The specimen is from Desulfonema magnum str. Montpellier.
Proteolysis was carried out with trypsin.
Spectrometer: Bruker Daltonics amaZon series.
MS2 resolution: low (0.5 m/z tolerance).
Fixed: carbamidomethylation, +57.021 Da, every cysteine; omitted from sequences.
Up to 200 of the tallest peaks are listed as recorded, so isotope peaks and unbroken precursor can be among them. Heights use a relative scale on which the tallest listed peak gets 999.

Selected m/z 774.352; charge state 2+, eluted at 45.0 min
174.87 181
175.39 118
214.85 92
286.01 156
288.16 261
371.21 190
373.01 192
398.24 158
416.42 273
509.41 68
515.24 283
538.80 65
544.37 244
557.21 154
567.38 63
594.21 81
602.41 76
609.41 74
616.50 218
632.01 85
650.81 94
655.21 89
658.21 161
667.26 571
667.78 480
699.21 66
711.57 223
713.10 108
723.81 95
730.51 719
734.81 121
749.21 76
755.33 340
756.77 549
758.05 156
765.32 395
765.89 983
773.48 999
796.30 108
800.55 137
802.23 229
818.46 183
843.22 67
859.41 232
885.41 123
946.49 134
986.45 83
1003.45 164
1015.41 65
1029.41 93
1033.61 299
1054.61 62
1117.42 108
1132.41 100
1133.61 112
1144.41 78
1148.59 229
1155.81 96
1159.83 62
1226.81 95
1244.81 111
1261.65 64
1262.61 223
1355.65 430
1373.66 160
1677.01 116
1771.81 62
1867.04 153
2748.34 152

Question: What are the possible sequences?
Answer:
- TLANDSSENAEQIR - secure, 99%

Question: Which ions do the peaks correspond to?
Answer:
- 730.51: y6
- 667.26: y12^2+
- 1355.65: b13-18
- 765.32: precursor-18^2+
- 1033.61: y9
- 515.24: b5
- 416.42: y3
- 288.16: y2
- 859.41: y7
- 1148.59: y10
- 1262.61: y11
- 616.50: y5
- 818.46: b8
- 1003.45: b10
- 1373.66: b13
- 398.24: y3-18
- 286.01: b3
- 800.55: b8-18
- 946.49: y8
- 175.39: y1
- 1132.41: b11
- 723.81: y13^2+
- 632.01: y11^2+
- 986.45: b10-17
- 602.41: b6
- 1015.41: y9-18

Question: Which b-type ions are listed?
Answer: b3, b5, b6, b8, b10, b11 and b13.

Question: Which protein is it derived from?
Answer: Methyl-accepting chemotaxis protein signailing-domain containing protein (dnm_040700, A0A975BN90), residues 513 to 526.